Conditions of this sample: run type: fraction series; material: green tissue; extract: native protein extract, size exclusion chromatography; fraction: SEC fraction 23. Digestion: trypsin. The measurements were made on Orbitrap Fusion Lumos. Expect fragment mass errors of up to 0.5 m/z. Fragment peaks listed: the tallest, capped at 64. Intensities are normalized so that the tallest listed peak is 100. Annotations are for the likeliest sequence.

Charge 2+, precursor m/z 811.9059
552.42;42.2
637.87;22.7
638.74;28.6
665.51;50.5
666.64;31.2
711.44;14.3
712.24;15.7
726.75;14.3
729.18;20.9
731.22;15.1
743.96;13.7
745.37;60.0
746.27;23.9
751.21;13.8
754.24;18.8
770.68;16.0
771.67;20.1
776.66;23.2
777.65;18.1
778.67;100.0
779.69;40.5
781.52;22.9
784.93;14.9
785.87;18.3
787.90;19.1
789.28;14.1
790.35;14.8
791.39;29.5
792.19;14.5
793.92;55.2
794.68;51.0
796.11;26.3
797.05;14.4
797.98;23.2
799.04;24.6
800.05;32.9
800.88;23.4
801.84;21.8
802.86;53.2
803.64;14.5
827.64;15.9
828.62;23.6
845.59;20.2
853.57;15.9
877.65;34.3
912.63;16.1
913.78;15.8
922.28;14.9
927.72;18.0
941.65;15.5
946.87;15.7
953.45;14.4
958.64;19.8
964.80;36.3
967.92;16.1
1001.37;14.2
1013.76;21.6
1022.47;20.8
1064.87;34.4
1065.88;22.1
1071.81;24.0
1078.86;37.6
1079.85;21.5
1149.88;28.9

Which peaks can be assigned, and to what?
552.42 y4, 665.51 y5 +I, 778.67 y6 +I, 877.65 y7 +V, 964.80 y8 +S, 1078.86 y9 +N, 1149.88 y10 +A, 845.59 b9, 958.64 b10 +I, 1071.81 b11 +I, 827.64 b9-H2O, 828.62 b9-NH3, 941.65 b10-NH3, 802.86 prec-H2O(2+), 779.69 y6 isotope, 1079.85 y9 isotope

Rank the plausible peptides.
ASADEANSVIIDYVR
Confidence: confident